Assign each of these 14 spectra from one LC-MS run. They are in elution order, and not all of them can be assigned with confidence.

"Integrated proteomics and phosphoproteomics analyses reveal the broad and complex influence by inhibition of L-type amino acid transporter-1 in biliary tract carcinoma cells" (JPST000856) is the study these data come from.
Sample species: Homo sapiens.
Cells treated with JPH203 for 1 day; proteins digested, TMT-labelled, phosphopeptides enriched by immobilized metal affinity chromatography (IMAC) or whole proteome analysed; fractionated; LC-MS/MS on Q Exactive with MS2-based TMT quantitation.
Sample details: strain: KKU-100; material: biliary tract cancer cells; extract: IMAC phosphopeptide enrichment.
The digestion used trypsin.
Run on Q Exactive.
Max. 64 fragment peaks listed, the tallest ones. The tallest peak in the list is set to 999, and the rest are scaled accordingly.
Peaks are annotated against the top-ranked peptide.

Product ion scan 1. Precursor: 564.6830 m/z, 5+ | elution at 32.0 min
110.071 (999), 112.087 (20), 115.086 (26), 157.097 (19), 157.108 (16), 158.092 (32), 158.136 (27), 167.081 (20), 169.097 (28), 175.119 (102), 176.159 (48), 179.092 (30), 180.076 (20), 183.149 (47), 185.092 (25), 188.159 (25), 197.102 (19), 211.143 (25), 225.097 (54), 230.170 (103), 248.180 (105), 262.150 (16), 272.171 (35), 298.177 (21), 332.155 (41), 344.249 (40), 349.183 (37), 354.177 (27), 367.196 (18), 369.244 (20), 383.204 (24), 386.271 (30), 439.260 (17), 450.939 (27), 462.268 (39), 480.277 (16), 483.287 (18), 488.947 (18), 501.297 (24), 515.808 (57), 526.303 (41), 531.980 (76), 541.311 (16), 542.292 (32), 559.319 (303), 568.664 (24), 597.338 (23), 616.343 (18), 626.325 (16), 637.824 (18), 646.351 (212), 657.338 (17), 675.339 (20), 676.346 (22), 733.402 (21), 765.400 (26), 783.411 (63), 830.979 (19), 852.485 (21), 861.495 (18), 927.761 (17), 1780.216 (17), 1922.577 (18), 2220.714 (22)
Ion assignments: 110.071 (immonium H), 112.087 (immonium R-NH3), 157.097 (internal SP-CO), 157.108 (y1-H2O), 158.092 (y1-NH3), 167.081 (internal SP-H2O), 169.097 (internal PA), 175.119 (y1), 183.149 (internal PI-CO), 185.092 (internal SP), 197.102 (internal HS-CO), 211.143 (internal PI), 225.097 (internal HS), 230.170 (whole tag), 262.150 (y2), 298.177 (internal SPI), 332.155 (y3-NH3), 349.183 (y3), 354.177 (internal PAGQ), 383.204 (y7-H2O++), 386.271 (b1), 462.268 (y4), 483.287 (b2-H2O), 501.297 (b2), 541.311 (y5-H2O), 542.292 (y5-NH3), 559.319 (y5), 646.351 (y6), 765.400 (y7-H2O), 783.411 (y7)
Match: [+229.1629]-RDK[+229.1629]PRS[+79.9663]TS[+79.9663]PAGQHHSPISSR
Reliability: low, 40%
Not ruled out: [+229.1629]-RDK[+229.1629]PRST[+79.9663]S[+79.9663]PAGQHHSPISSR (very low, 35%); [+229.1629]-RDK[+229.1629]PRS[+79.9663]T[+79.9663]SPAGQHHSPISSR (very low, 10%)
Too few site-determining ions to place the modification firmly.

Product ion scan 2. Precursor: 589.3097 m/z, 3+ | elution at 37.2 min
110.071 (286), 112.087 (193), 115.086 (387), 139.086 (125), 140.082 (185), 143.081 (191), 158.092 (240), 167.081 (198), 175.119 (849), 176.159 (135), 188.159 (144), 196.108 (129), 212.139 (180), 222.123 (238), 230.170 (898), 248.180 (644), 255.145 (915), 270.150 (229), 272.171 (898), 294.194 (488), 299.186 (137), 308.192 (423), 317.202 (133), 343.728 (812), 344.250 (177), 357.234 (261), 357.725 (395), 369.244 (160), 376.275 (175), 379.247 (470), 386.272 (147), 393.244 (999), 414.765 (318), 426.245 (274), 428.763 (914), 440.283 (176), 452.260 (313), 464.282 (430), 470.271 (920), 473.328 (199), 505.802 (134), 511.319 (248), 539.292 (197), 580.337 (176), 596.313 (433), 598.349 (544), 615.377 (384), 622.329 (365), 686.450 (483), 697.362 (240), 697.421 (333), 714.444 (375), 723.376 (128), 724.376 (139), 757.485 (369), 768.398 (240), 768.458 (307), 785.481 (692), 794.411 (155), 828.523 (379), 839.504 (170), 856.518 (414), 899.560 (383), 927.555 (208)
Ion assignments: 112.087 (immonium R-NH3), 115.086 (internal AA-CO), 143.081 (internal AA), 158.092 (y1-NH3), 175.119 (y1), 230.170 (whole tag), 255.145 (y2-NH3), 270.150 (y5-H3PO4++), 272.171 (y2), 299.186 (b4-H2O++), 308.192 (b4++), 357.725 (b5++), 386.272 (b1), 393.244 (b6++), 428.763 (b7++), 440.283 (b2-NH3), 452.260 (y4-H2O), 464.282 (b8++), 470.271 (y4), 505.802 (b9-H2O++), 511.319 (b3-NH3), 539.292 (y5-H3PO4), 598.349 (b4-NH3), 615.377 (b4), 686.450 (a5), 697.421 (b5-NH3), 714.444 (b5), 757.485 (a6), 768.458 (b6-NH3), 785.481 (b6), 828.523 (a7), 856.518 (b7), 899.560 (a8), 927.555 (b8)
Match: [+229.1629]-RAASVAAATTS[+79.9663]PTPR
Reliability: high, 85%
Not ruled out: [+229.1629]-RAASVAAATTSPT[+79.9663]PR (very low, 5%)
Too few site-determining ions to place the modification firmly.

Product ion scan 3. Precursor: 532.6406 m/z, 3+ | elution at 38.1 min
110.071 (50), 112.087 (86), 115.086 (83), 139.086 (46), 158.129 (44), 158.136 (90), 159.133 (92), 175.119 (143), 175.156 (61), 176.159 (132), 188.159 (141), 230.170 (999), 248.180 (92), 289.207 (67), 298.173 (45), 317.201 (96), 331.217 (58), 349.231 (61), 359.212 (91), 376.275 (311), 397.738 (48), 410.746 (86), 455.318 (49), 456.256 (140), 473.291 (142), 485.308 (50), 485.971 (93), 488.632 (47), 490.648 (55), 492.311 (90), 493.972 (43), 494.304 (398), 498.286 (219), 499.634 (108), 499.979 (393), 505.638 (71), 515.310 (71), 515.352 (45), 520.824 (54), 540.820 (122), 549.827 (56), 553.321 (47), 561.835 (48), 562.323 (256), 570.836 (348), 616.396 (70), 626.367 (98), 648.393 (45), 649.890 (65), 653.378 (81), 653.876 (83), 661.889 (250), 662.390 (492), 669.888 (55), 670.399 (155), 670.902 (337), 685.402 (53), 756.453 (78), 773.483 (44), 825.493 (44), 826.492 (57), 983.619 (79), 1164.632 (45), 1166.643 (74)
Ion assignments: 112.087 (immonium R-NH3), 230.170 (whole tag), 298.173 (b3-NH3++), 331.217 (a1), 359.212 (b1), 376.275 (y1), 397.738 (b5-H3PO4++), 492.311 (y7-H3PO4++), 498.286 (b2-NH3), 499.979 (parent-H3PO4+++), 515.310 (b2), 515.352 (y2-NH3), 561.835 (b8-H3PO4++), 616.396 (y3-NH3), 773.483 (y5-H3PO4), 983.619 (y7-H3PO4)
Match: [+229.1629]-ERPLS[+79.9663]ATRK[+229.1629]
Reliability: high, 95%

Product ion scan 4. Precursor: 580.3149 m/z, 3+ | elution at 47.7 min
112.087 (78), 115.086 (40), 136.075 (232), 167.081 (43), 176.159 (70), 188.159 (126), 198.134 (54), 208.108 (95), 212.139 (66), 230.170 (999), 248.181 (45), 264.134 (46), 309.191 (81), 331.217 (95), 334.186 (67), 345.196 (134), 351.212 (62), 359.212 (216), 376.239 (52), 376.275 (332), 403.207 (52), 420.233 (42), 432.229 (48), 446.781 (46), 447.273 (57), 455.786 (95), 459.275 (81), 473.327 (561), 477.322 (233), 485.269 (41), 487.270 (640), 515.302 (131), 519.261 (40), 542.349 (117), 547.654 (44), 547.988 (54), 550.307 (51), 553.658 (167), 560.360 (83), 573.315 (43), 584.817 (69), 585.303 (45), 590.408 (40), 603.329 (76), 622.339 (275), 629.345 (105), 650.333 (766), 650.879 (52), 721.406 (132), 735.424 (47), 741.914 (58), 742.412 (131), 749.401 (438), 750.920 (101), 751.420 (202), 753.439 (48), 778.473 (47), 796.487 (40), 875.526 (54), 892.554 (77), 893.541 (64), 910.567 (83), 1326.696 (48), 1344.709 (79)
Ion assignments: 112.087 (immonium R-NH3), 136.075 (immonium Y), 230.170 (whole tag), 331.217 (a1), 351.212 (internal PPR), 359.212 (b1), 376.275 (y1), 446.781 (y6-H3PO4++), 459.275 (a2), 473.327 (y2), 487.270 (b2), 542.349 (y3-H3PO4), 547.654 (parent-H3PO4+++), 547.988 (parent-H3PO4+++ 13C), 550.307 (b7++), 584.817 (b8-H3PO4++), 622.339 (a3), 650.333 (b3), 721.406 (a4), 749.401 (b4), 892.554 (y6-H3PO4)
Match: [+229.1629]-EQYVPPRS[+79.9663]PK[+229.1629]
Reliability: very high, 99%

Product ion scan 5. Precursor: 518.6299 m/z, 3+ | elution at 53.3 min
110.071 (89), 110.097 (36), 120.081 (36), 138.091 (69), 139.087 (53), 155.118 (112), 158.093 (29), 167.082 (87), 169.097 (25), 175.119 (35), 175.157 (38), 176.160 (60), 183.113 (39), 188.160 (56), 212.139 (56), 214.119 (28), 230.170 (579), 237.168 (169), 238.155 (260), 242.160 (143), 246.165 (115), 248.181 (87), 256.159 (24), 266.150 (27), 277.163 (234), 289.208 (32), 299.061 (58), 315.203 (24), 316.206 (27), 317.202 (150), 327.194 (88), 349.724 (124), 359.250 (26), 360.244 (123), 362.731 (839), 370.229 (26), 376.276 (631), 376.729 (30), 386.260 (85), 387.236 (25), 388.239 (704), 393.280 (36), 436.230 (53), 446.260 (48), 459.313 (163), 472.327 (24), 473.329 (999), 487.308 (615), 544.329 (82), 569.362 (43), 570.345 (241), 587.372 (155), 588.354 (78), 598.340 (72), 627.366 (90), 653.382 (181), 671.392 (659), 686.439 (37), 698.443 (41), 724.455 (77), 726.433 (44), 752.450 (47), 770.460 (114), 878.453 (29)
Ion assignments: 214.119 (internal VN), 230.170 (whole tag), 237.168 (y2++), 289.208 (a1), 317.202 (b1), 359.250 (y1-NH3), 360.244 (a2), 370.229 (b2-H2O), 376.276 (y1), 388.239 (b2), 459.313 (a3), 473.329 (y2), 487.308 (b3), 569.362 (y3-H2O), 570.345 (b4-H2O), 587.372 (y3), 588.354 (b4), 671.392 (b5-H3PO4), 686.439 (y4), 770.460 (b6-H3PO4)
Match: [+229.1629]-SAVTT[+79.9663]VVNPK[+229.1629]
Reliability: low, 60%
Not ruled out: [+229.1629]-SAVT[+79.9663]TVVNPK[+229.1629] (low, 40%)
Too few site-determining ions to place the modification firmly.

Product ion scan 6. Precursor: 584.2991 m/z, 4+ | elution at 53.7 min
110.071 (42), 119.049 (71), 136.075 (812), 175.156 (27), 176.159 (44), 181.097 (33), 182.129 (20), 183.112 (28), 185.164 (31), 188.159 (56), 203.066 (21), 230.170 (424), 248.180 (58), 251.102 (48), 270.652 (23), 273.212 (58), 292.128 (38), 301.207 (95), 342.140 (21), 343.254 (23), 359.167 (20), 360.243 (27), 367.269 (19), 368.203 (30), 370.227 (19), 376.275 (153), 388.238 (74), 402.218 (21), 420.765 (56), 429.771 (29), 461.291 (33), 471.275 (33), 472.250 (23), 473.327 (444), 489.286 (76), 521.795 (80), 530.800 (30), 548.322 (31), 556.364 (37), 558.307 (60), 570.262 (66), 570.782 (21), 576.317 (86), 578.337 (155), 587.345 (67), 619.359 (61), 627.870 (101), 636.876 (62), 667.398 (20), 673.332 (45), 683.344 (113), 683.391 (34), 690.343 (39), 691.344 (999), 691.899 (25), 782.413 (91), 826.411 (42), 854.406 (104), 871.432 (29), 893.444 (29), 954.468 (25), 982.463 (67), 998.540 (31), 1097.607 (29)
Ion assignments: 136.075 (immonium Y), 203.066 (internal SD), 230.170 (whole tag), 273.212 (a1), 292.128 (internal YQ), 301.207 (b1), 359.167 (internal SDR), 360.243 (a2), 370.227 (b2-H2O), 376.275 (y1), 388.238 (b2), 420.765 (y5-H3PO4++), 461.291 (a3), 471.275 (b3-H2O), 472.250 (internal ISDR), 473.327 (y2), 489.286 (b3), 521.795 (y7-H3PO4++), 548.322 (a4), 556.364 (y3-H3PO4), 558.307 (b4-H2O), 570.782 (y7++), 576.317 (b4), 578.337 (y8-H3PO4++), 627.870 (y9-H3PO4++), 673.332 (b5-H2O), 691.344 (b5), 691.899 (y10-H3PO4++), 826.411 (a6), 854.406 (b6), 954.468 (a7), 982.463 (b7)
Match: [+229.1629]-ASTSDYQVISDRQT[+79.9663]PK[+229.1629]
Reliability: high, 85%
Not ruled out: [+229.1629]-ASTSDYQVIS[+79.9663]DRQTPK[+229.1629] (very low, 15%)
Too few site-determining ions to place the modification firmly.

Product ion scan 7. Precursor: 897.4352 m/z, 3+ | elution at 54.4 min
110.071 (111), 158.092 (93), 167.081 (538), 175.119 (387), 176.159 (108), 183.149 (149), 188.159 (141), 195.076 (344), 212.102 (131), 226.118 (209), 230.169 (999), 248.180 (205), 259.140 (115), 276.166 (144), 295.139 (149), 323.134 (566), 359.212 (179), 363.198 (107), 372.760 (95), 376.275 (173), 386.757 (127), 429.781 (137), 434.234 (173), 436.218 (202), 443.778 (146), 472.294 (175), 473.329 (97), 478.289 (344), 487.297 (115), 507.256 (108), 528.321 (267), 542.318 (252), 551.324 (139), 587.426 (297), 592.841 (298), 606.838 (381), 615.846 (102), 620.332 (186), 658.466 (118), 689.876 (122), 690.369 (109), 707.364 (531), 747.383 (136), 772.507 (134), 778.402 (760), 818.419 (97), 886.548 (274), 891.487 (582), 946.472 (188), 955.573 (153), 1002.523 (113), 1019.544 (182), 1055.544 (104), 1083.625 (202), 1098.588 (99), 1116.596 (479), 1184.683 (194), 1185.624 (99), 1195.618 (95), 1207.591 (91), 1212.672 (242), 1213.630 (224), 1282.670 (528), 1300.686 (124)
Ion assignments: 158.092 (y1-NH3), 175.119 (y1), 226.118 (internal PQ), 230.169 (whole tag), 259.140 (y2-NH3), 276.166 (y2), 363.198 (y3), 386.757 (b3++), 434.234 (y4), 443.778 (b4++), 478.289 (b5-H3PO4++), 542.318 (b6-H3PO4++), 587.426 (b1), 606.838 (b7-H3PO4++), 620.332 (y6), 658.466 (b2), 707.364 (y7), 772.507 (b3), 778.402 (y8), 886.548 (b4), 891.487 (y9), 955.573 (b5-H3PO4), 1002.523 (y10-NH3), 1019.544 (y10), 1083.625 (b6-H3PO4), 1098.588 (y11-H2O), 1116.596 (y11), 1185.624 (y12-H3PO4), 1212.672 (b7-H3PO4), 1282.670 (y13-H3PO4)
Match: [+229.1629]-K[+229.1629]ANNS[+79.9663]QEPS[+79.9663]PQLASSVASTR
Reliability: very high, 99%

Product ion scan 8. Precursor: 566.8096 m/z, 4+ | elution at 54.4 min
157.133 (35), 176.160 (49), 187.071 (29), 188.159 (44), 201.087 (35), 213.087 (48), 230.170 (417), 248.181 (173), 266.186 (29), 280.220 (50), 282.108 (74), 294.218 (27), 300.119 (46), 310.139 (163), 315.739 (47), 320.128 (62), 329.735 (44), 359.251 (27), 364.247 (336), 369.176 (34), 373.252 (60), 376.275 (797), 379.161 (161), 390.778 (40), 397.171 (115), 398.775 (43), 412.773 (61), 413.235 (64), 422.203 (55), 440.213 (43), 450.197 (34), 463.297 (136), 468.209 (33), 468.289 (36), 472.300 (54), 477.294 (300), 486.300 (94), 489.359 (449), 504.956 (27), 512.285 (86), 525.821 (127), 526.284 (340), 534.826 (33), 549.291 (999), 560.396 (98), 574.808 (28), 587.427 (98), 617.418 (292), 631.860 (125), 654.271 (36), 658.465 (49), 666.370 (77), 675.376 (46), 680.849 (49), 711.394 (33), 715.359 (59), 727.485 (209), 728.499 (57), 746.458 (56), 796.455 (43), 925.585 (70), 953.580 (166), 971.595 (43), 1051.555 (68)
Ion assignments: 187.071 (internal EG), 201.087 (internal AE), 213.087 (internal PD), 230.170 (whole tag), 282.108 (internal PDS-H2O), 294.218 (b1++), 300.119 (internal PDS), 310.139 (internal PPD), 329.735 (b2++), 359.251 (y1-NH3), 364.247 (b3-H3PO4++), 376.275 (y1), 397.171 (internal PPDS), 412.773 (b4-H3PO4++), 413.235 (b3++), 468.209 (internal PPDSA), 477.294 (b5-H3PO4++), 489.359 (y2), 525.821 (b6-H3PO4++), 526.284 (b5++), 560.396 (y3), 574.808 (b6++), 587.427 (b1), 617.418 (y4), 631.860 (b8-H3PO4++), 658.465 (b2), 675.376 (b9-H3PO4++), 680.849 (b8++), 715.359 (b9-H2O++), 727.485 (b3-H3PO4), 746.458 (y5), 953.580 (b5-H3PO4), 1051.555 (b5)
Match: [+229.1629]-K[+229.1629]AS[+79.9663]PEPPDSAEGALK[+229.1629]
Reliability: very high, 99%

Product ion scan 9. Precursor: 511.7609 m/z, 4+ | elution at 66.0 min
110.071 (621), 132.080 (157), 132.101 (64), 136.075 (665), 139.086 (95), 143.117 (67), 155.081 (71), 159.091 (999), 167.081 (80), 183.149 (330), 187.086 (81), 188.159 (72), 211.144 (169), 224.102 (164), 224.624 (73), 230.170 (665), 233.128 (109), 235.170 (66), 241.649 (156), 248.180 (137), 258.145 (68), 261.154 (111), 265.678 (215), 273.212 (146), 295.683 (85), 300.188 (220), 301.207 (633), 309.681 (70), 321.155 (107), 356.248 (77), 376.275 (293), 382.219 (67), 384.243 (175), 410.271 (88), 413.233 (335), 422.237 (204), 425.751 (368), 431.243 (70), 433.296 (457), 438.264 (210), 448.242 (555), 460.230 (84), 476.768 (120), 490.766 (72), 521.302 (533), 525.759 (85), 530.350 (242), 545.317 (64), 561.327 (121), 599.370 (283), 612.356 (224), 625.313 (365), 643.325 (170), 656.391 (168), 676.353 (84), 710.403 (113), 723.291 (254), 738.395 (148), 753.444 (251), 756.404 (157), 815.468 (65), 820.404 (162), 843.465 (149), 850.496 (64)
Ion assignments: 136.075 (immonium Y), 230.170 (whole tag), 258.145 (internal SGI), 265.678 (y3++), 273.212 (a1), 300.188 (y4-H3PO4++), 301.207 (b1), 376.275 (y1), 384.243 (b2-CH4SO), 425.751 (y7-H3PO4++), 433.296 (y2), 448.242 (b2), 530.350 (y3), 561.327 (b3), 599.370 (y4-H3PO4), 612.356 (b4-CH4SO), 656.391 (y5-H3PO4), 676.353 (b4), 753.444 (y6-H3PO4), 756.404 (b6-CH4SO), 820.404 (b6), 850.496 (y7-H3PO4)
Match: [+229.1629]-AM[+15.9949]LDSGIYPPGS[+79.9663]PGK[+229.1629]
Reliability: very high, 99%

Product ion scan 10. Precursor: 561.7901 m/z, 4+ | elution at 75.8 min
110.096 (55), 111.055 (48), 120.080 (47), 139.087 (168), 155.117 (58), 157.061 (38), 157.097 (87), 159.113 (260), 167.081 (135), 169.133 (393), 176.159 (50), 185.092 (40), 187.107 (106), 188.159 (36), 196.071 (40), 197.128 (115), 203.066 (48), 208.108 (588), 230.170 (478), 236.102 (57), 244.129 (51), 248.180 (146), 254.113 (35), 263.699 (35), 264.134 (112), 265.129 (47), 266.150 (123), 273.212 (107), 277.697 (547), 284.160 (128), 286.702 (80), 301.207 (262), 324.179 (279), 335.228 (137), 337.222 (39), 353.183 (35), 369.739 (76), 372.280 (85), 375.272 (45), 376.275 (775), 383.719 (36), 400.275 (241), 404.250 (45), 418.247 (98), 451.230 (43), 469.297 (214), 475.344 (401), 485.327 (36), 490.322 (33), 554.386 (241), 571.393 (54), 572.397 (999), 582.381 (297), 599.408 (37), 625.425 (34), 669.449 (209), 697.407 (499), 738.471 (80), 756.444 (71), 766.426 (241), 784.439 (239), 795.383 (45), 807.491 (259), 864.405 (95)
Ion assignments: 157.097 (internal VG), 159.113 (internal VS-CO), 167.081 (internal SP-H2O), 169.133 (internal PV-CO), 185.092 (internal SP), 187.107 (internal VS), 197.128 (internal PV), 203.066 (internal DS), 230.170 (whole tag), 244.129 (internal SVG), 266.150 (internal SPV-H2O), 273.212 (a1), 284.160 (internal SPV), 286.702 (y3++), 301.207 (b1), 335.228 (y4++), 369.739 (y5-H3PO4++), 372.280 (a2), 376.275 (y1), 400.275 (b2), 469.297 (b3-H3PO4), 475.344 (y2), 554.386 (y3-H2O), 572.397 (y3), 582.381 (b4-H3PO4), 669.449 (y4), 697.407 (b5-H3PO4), 738.471 (y5-H3PO4), 784.439 (b6-H3PO4), 795.383 (b5), 864.405 (b6-H2O)
Match: [+229.1629]-AVS[+79.9663]LDSPVSVGSS[+79.9663]PPVK[+229.1629]
Reliability: high, 95%

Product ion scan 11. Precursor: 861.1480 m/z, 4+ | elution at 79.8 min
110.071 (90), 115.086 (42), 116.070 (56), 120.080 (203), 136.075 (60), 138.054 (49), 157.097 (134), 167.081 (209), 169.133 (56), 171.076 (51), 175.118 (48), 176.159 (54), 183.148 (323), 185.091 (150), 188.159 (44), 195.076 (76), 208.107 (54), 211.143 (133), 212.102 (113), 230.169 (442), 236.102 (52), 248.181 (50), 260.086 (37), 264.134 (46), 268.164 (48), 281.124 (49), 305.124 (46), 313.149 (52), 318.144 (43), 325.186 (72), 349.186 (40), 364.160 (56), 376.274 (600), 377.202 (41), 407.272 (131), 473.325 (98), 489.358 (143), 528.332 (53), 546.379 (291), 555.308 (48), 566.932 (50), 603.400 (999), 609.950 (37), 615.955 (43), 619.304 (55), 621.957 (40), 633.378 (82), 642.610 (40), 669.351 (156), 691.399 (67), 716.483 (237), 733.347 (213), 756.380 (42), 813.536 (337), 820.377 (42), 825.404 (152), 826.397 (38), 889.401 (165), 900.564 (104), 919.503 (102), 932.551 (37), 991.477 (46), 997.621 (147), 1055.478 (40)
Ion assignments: 120.080 (immonium F), 157.097 (internal PS-CO), 167.081 (internal PS-H2O), 183.148 (internal PL-CO), 185.091 (internal PS), 211.143 (internal PL), 212.102 (internal PN), 230.169 (whole tag), 260.086 (internal SDG), 268.164 (internal PLG), 313.149 (internal PNT), 325.186 (internal PLGG), 376.274 (y1), 377.202 (b1), 407.272 (y6++), 489.358 (y2), 546.379 (y3), 555.308 (b3-CH4SO), 603.400 (y4), 619.304 (b3), 669.351 (b4-CH4SO), 716.483 (y5), 733.347 (b4), 756.380 (b5-CH4SO), 813.536 (y6), 820.377 (b5), 889.401 (b6-H3PO4), 900.564 (y7), 997.621 (y8)
Match: [+229.1629]-M[+15.9949]QNNSS[+79.9663]PSIS[+79.9663]PNTSFTSDGSPSPLGGIK[+229.1629]
Reliability: very low, 30%
Not ruled out: [+229.1629]-M[+15.9949]QNNSS[+79.9663]PSISPNTSFTSDGS[+79.9663]PSPLGGIK[+229.1629] (very low, 15%); [+229.1629]-M[+15.9949]QNNSS[+79.9663]PS[+79.9663]ISPNTSFTSDGSPSPLGGIK[+229.1629] (very low, 10%); [+229.1629]-M[+15.9949]QNNSS[+79.9663]PSISPNTS[+79.9663]FTSDGSPSPLGGIK[+229.1629] (very low, 5%)
Too few site-determining ions to place the modification firmly.

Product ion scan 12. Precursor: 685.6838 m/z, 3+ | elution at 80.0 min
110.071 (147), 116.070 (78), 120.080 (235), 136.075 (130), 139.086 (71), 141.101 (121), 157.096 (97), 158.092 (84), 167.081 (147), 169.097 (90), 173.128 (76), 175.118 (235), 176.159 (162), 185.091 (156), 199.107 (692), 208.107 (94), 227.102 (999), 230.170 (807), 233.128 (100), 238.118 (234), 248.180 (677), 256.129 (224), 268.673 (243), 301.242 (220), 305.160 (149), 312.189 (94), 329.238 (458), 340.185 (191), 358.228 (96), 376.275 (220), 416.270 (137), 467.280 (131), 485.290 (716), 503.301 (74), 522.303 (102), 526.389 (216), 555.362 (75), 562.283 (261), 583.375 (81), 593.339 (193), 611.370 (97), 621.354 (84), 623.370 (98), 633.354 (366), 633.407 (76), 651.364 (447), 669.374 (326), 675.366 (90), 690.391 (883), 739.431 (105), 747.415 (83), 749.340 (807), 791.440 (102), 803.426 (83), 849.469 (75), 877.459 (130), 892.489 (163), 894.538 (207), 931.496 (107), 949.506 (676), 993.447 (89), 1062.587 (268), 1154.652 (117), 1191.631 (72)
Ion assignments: 120.080 (immonium F), 141.101 (internal PA-CO), 157.096 (internal SP-CO), 158.092 (y1-NH3), 167.081 (internal SP-H2O), 169.097 (internal PA), 175.118 (y1), 185.091 (internal SP), 199.107 (internal TP), 227.102 (internal PE), 230.170 (whole tag), 238.118 (internal PAS-H2O), 256.129 (internal PAS), 301.242 (a1), 305.160 (y2-NH3), 329.238 (b1), 340.185 (internal PEL), 416.270 (b2), 485.290 (b3-H2O), 503.301 (b3), 522.303 (y4), 593.339 (y5), 669.374 (b5-H3PO4), 690.391 (y6), 749.340 (b5-H2O), 791.440 (y7), 892.489 (y8), 931.496 (y9-H2O), 949.506 (y9), 993.447 (b7), 1062.587 (y10), 1191.631 (y11)
Match: [+229.1629]-VSSPS[+79.9663]PELGTTPASIFR
Reliability: low, 50%
Not ruled out: [+229.1629]-VSS[+79.9663]PSPELGTTPASIFR (low, 50%)
Too few site-determining ions to place the modification firmly.

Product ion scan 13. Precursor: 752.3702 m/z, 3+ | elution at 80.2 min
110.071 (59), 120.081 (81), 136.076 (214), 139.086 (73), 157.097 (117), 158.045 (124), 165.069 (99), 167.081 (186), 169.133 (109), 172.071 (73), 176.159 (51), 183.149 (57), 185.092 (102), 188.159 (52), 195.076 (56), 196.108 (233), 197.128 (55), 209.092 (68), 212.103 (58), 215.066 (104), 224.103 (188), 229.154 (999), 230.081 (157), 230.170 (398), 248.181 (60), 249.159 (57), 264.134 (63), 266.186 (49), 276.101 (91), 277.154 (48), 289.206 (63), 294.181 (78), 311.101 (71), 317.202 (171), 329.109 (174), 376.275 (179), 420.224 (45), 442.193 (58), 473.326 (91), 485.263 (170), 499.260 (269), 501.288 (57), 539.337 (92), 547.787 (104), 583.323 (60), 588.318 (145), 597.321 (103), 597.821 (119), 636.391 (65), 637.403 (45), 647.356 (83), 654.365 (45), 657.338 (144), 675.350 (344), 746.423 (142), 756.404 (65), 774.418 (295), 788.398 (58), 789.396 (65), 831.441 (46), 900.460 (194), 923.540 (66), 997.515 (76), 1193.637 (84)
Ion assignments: 136.076 (immonium Y), 229.154 (y2), 230.170 (whole tag), 289.206 (a1), 294.181 (internal PPV), 317.202 (b1), 501.288 (b3), 588.318 (b4), 647.356 (a5), 657.338 (b5-H2O), 675.350 (b5), 746.423 (a6), 756.404 (b6-H2O), 774.418 (b6), 831.441 (b7), 900.460 (b8-H3PO4), 997.515 (b9-H3PO4), 1193.637 (b11-H3PO4)
Match: [+229.1629]-SPSSSVGS[+79.9663]PPVLYM[+15.9949]QPSPL
Reliability: very high, 99%

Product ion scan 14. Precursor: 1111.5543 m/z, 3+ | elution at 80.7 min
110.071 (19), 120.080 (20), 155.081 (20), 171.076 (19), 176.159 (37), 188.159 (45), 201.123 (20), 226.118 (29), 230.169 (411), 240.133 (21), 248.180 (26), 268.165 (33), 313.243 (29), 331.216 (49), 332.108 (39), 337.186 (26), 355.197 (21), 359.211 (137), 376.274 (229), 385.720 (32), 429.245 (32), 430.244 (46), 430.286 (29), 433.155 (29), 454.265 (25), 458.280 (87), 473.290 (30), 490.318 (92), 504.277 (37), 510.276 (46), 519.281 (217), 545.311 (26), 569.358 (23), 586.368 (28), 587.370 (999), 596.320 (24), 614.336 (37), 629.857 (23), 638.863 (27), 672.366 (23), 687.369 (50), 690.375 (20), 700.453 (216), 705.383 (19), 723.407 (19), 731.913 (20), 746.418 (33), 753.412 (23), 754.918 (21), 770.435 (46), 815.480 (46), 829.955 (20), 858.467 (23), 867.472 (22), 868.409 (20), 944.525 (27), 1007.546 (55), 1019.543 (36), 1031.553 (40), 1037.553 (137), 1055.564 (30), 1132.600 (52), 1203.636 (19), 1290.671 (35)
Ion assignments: 155.081 (internal PG), 201.123 (internal LS), 230.169 (whole tag), 268.165 (internal PGL), 331.216 (a1), 332.108 (internal SED), 355.197 (internal PGLS), 359.211 (b1), 376.274 (y1), 385.720 (b5-H3PO4++), 430.286 (a2), 433.155 (internal TSED), 454.265 (internal PGLSV), 458.280 (b2), 473.290 (y2-NH3), 490.318 (y2), 545.311 (b3), 569.358 (y3-H2O), 587.370 (y3), 614.336 (b4-H3PO4), 700.453 (y4), 705.383 (b12-H3PO4++), 754.918 (b13-H3PO4++), 770.435 (b5-H3PO4), 815.480 (y5), 868.409 (b5), 944.525 (y6), 1031.553 (y7), 1055.564 (b8-H3PO4), 1132.600 (y8), 1203.636 (y9), 1290.671 (y10)
Match: [+229.1629]-EVSS[+79.9663]RPSTPGLSVVS[+79.9663]GISATSEDIPNK[+229.1629]
Reliability: moderate, 80%
Not ruled out: [+229.1629]-EVSS[+79.9663]RPSTPGLSVVSGIS[+79.9663]ATSEDIPNK[+229.1629] (very low, 5%); [+229.1629]-EVS[+79.9663]SRPSTPGLSVVS[+79.9663]GISATSEDIPNK[+229.1629] (very low, 5%)
Too few site-determining ions to place the modification firmly.